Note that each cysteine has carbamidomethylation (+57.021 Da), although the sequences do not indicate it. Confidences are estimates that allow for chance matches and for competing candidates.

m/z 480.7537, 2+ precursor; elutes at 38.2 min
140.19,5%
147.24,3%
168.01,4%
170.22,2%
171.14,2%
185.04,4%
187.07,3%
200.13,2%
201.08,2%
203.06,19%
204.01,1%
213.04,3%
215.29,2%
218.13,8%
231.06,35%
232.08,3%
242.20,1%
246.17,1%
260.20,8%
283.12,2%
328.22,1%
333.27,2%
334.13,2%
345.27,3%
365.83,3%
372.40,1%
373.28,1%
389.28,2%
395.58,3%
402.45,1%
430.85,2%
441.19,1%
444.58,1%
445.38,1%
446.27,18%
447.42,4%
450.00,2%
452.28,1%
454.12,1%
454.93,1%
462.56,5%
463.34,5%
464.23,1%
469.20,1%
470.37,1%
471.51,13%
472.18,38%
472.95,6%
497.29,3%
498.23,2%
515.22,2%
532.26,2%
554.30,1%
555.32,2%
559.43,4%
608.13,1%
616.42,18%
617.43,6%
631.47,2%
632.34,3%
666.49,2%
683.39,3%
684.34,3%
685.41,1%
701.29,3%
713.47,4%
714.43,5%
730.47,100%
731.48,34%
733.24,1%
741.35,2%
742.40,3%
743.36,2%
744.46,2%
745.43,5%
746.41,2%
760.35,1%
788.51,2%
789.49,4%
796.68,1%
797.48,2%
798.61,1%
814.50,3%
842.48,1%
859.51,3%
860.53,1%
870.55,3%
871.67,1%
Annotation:
- 147.24: y1
- 203.06: a2
- 213.04: b2-H2O
- 231.06: b2
- 260.20: y2
- 345.27: b3
- 446.27: y4
- 447.42: y4 M+1
- 472.18: prec-H2O^2
- 497.29: b5-H2O
- 559.43: y5
- 616.42: y6
- 617.43: y6 M+1
- 683.39: b7-H2O
- 684.34: b7-NH3
- 685.41: b7-NH3 M+1
- 701.29: b7
- 713.47: y7-NH3
- 730.47: y7
- 731.48: y7 M+1
- 797.48: b8-NH3
- 798.61: b8-NH3 M+1
- 814.50: b8
- 859.51: y8
- 860.53: y8 M+1
Call: TENGLGEIK
ID confidence: firm, 99%
Lower-ranked matches: -
Modifications: none; Molecular formula: C40H69N11O16; Precursor mass error: +0.5 ppm; Backbone bonds with an ion: 7 of 8; From protein: Alkyl hydroperoxide reductase subunit AhpC (HNR31_000931, A0A7W0BX40); Location: 93-101; Species: Thermaerobacillus caldiproteolyticus

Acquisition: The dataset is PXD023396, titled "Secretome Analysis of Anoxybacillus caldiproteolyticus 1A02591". Sample species: Thermaerobacillus caldiproteolyticus. The sample: strain: 1A02591; material: culture supernatant (secretome); medium: casein medium (0.3% casein, 0.2% yeast extract, artificial seawater, pH 7.5); time: 12 h growth at 55°C; extract: TCA/acetone precipitated proteins, trypsin digest; genome: JAEILW000000000. The protease here was trypsin. Fragment spectra were generated by CID and measured on LTQ Orbitrap Elite. Fragment masses are of low resolution, good to about 0.5 m/z.